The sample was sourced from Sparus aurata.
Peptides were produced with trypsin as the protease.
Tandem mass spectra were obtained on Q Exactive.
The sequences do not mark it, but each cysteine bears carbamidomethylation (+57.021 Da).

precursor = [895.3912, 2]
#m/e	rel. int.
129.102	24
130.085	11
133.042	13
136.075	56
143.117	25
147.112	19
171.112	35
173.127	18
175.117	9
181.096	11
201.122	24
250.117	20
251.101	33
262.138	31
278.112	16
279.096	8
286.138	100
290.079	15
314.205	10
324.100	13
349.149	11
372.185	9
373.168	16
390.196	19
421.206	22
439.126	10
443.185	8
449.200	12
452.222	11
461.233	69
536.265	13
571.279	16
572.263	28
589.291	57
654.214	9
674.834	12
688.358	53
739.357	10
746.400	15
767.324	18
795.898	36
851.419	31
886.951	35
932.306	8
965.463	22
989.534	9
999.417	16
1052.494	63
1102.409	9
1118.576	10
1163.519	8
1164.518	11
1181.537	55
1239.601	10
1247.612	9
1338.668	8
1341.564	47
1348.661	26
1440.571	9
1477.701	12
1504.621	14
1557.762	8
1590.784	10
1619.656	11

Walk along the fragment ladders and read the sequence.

The 2+ precursor ion, m/z 895.3912, has neutral mass 1788.768 Da.

y series read C-terminus first; origin at water plus a proton (19.018):
y1 147.112: +128.094 = K
y2 262.138: +115.026 = D
y3 390.196: +128.058 = Q
y4 461.233: +71.037 = A
y5 589.291: +128.058 = Q
y6 688.358: +99.067 = V
y7 851.419: +163.061 = Y
y8 965.463: +114.044 = N
y9 1052.494: +87.031 = S
y10 1181.537: +129.043 = E
y11 1341.564: +160.027 = C(+57.02)
y12 1504.621: +163.057 = Y
y13 1619.656: +115.035 = D
The whole peptide (MH+) lies 170.12 above the last y ion, matching maybe A + V, or G + L/I; order not shown

b series read N-terminus first; origin at a proton (1.007):
b2 171.112: +170.105 = maybe A + V, or G + L/I; order not shown
b3 286.138: +115.026 = D
b4 449.200: +163.062 = Y
b? 1102.409: +653.209 = unidentified residues

The steps fix <170.105>DYCESNYVQAQDK, where a mass stands for residues that they leave open.

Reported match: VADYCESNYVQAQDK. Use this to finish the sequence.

VA weighs 170.106, for the gap of 170.105.
Its calculated mass is 1788.762 Da, and the precursor gives 1788.768.

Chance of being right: 0.99
Fragment matches: 129.10 = y1-H2O | 130.09 = y1-NH3 | 133.04 = immonium C(cam) | 136.08 = immonium Y | 143.12 = a2 | 147.11 = y1 | 171.11 = b2 | 250.12 = internal-NY-CO | 251.10 = internal-DY-CO | 262.14 = y2 | 278.11 = internal-NY | 279.10 = internal-DY | 286.14 = b3 | 290.08 = internal-CE | 324.10 = internal-YC | 372.19 = y3-H2O | 373.17 = y3-NH3 | 390.20 = y3 | 421.21 = a4 | 439.13 = internal-DYC | 443.19 = internal-QAQD | 449.20 = b4 | 461.23 = y4 | 571.28 = y5-H2O | 572.26 = y5-NH3 | 589.29 = y5 | 688.36 = y6 | 851.42 = y7 | 965.46 = y8 | 1052.49 = y9 | 1102.41 = b9 | 1163.52 = y10-H2O | 1164.52 = y10-NH3 | 1181.54 = y10 | 1341.56 = y11 | 1504.62 = y12 | 1619.66 = y13
Further peaks fit a co-eluting peptide: SLLETEESRPISTGGSK/2 at m/z 895.96, with 201.12 = b2 | 314.21 = b3 | 536.27 = y6 | 746.40 = y8 | 989.53 = y10 | 1118.58 = y11 | 1247.61 = y12 | 1348.66 = y13 | 1477.70 = y14 | 1557.76 = b15 | 1590.78 = y15